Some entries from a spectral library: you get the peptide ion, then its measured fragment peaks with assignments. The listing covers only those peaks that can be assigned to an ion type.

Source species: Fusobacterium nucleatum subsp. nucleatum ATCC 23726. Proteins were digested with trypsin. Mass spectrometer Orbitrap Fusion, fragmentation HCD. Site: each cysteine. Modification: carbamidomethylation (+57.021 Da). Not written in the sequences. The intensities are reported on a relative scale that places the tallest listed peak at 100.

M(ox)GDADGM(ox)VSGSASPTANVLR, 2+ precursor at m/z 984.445
175.119	11	y1+
205.064	16	b2+
244.093	2	internal GDA
256.093	6	b3-CH4SO+
288.204	6	y2+
302.084	4	b3-H2O+
320.092	24	b3+
327.132	4	b4-CH4SO+
373.124	2	b4-H2O+
387.274	5	y3+
391.134	11	b4+
442.158	8	b5-CH4SO+
483.259	2	internal PTANV
484.281	2	y4-NH3+
488.151	3	b5-H2O+
499.185	4	b6-CH4SO+
501.318	10	y4+
506.161	12	b5+
545.170	8	b6-H2O+
563.184	4	b6+
572.353	6	y5+
646.220	11	b7-CH4SO+
673.405	3	y6+
692.208	5	b7-H2O+
710.221	6	b7+
745.291	5	b8-CH4SO+
753.431	3	y7-NH3+
770.458	48	y7+
781.288	2	a8+
791.282	2	b8-H2O+
809.295	4	b8+
840.457	2	y8-NH3+
857.490	34	y8+
928.529	21	y9+
1015.561	17	y10+
1054.558	3	y11-H2O+
1072.583	53	y11+
1141.609	8	y12-H2O+
1159.617	100	y12+
1240.675	3	y13-H2O+
1241.669	3	y13-NH3+
1258.683	38	y13+
1398.744	18	y15-CH4SO+
1405.716	4	y14+
1462.740	7	y15+
1513.775	10	y16-CH4SO+
1577.777	4	y16+
Conf.: 0.99

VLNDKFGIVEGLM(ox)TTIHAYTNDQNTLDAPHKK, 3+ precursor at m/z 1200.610
185.168	50	a2+
207.127	8	internal PH-CO
209.105	14	internal HA
213.163	47	b2+
230.080	13	internal ND
235.121	24	internal PH
244.132	18	internal DK
251.154	6	internal IH
257.202	6	y2-H2O+
266.166	26	internal HK
275.213	24	y2+
286.144	7	internal VEG
327.209	20	b3+
343.168	16	internal LND
358.180	33	internal NDK
363.221	27	internal PHK
412.273	33	y3+
434.258	12	internal APHK
442.238	38	b4+
453.255	6	internal TTIH
505.250	13	internal NDKF
509.329	90	y4+
553.310	12	b5-NH3+
570.333	21	b5+
580.367	100	y5+
695.395	24	y6+
699.393	33	b6-H2O+
700.386	26	b6-NH3+
717.404	55	b6+
774.428	28	b7+
887.514	28	b8+
909.517	16	y8+
926.961	17	y16++
943.028	10	b17++
986.576	15	b9+
1023.566	11	y9+
1024.578	11	y9+ isotope
1134.600	21	y10-NH3+
1151.627	29	y10+
1380.710	17	y12+
1481.763	31	y13+
1644.808	37	y14+
1715.852	30	y15+
1835.924	9	y16-NH3+
1852.921	21	y16+
Conf.: 0.99

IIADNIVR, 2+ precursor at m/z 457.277
158.092	2	y1-NH3+
159.077	6	internal AD-CO
175.119	17	y1+
185.165	2	internal IV-CO
187.071	6	internal AD
199.181	61	a2+
200.140	5	internal NI-CO
213.161	2	internal IV
227.176	11	b2+
228.134	3	internal NI
230.078	2	internal DN
257.162	6	y2-NH3+
274.189	3	y2+
301.115	12	internal ADN
343.162	2	internal DNI
387.273	2	y3+
414.200	7	internal IADN
484.287	3	y4-NH3+
501.317	40	y4+
599.315	2	y5-NH3+
616.344	13	y5+
670.358	3	y6-NH3+
687.381	100	y6+
800.465	21	y7+
Conf.: 0.99

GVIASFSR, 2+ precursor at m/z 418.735
112.087	3	R-NH3 immonium
120.081	10	F immonium
129.103	70	a2+
157.098	19	b2+
157.134	14	internal IA-CO
158.094	7	y1-NH3+
159.077	1	internal AS
175.120	20	y1+
185.129	10	internal IA
207.114	7	internal SF-CO
235.109	6	internal SF
245.126	20	y2-NH3+
254.151	2	internal IAS-H2O
262.152	6	y2+
270.183	9	b3+
272.162	3	internal IAS
288.135	4	internal ASF-H2O
304.131	1	internal SFS-H2O
306.144	1	internal ASF
322.142	2	internal SFS
392.195	9	y3-NH3+
409.221	9	y3+
478.244	4	y4-H2O+
479.231	5	y4-NH3+
496.253	59	y4+
549.280	13	y5-H2O+
567.290	100	y5+
680.374	45	y6+
Conf.: 0.99

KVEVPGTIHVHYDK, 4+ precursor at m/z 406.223
136.077	46	Y immonium
147.114	68	y1+
200.178	11	a2+
210.163	18	b2-H2O+
211.147	15	b2-NH3+
228.175	17	b2+
238.123	15	internal PGT-H2O
254.154	10	internal VPG
256.132	31	internal PGT
262.144	58	y2+
281.638	9	y4++
328.191	8	internal VEV
329.224	9	a3+
334.192	9	internal TIH-H2O
339.208	49	b3-H2O+
340.196	30	b3-NH3+
352.206	16	internal TIH
357.219	100	b3+
369.222	9	internal PGTI
374.199	15	internal HVH
399.704	43	y6++
409.225	24	internal GTIH
416.165	34	internal HYD
425.212	64	y3+
428.296	31	a4+
439.264	17	b4-NH3+
456.287	63	b4+
497.765	11	y8-H2O++
506.281	24	internal PGTIH
515.235	14	internal VHYD
526.280	23	y9-H2O++
535.287	17	y9++
537.268	9	internal HVHY
544.264	20	y4-H2O+
562.272	77	y4+
661.343	41	y5+
798.404	60	y6+
911.480	11	y7+
Conf.: 0.99

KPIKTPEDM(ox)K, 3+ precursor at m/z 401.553
129.102	100	y1-H2O+
130.086	13	y1-NH3+
147.113	32	y1+
226.154	7	b2+
230.151	18	y2-CH4SO+
286.139	7	y5-CH4SO++
294.148	24	y2+
318.142	6	y5++
321.226	3	b3-H2O+
339.240	13	b3+
345.178	7	y3-CH4SO+
409.180	9	y3+
538.211	4	y4+
571.274	33	y5-CH4SO+
635.275	24	y5+
672.323	15	y6-CH4SO+
736.332	9	y6+
864.417	9	y7+
Conf.: 0.99